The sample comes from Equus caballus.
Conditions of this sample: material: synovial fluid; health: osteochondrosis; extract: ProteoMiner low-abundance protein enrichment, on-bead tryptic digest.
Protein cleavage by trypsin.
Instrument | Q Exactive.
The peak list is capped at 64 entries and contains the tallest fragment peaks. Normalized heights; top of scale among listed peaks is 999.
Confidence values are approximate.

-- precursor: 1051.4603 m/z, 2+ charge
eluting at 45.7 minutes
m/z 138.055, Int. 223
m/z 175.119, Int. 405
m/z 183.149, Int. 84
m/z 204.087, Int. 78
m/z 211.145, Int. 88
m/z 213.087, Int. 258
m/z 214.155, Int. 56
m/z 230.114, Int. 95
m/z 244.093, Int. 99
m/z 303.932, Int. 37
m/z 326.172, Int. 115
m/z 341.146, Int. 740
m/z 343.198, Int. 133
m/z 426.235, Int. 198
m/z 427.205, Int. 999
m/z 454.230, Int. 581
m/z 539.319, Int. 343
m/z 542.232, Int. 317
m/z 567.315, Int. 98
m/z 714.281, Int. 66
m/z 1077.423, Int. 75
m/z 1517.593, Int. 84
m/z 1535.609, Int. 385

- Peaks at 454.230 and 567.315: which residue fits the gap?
  Observed 113.085, residue mass 113.084, matched to leucine or isoleucine (L/I).

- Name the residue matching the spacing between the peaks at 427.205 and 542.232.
  They sit 115.027 apart, and that matches asparagine (N) with deamidation (residue mass 115.027).

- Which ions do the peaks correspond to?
  y1 = 175.119; a2 = 183.149; b2 = 211.145; int PD = 213.087; int DQ = 244.093; b3 = 326.172; int PDQ = 341.146; a4 = 426.235; y3 = 427.205; b4 = 454.230; a5 = 539.319; y4 = 542.232; b5 = 567.315; y6 = 714.281; y9 = 1077.423; y13-H2O = 1517.593; y13 = 1535.609

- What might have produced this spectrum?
  LPDQLPMTEFSEGDN[+0.9840]HDR
Assignment confidence: confident

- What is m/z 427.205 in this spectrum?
  mz=427.205; ion=y3; description=the last 3 residues (HDR), charge 1+

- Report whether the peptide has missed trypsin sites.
  There are none.

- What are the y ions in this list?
  y1, y3, y4, y6, y9 and y13.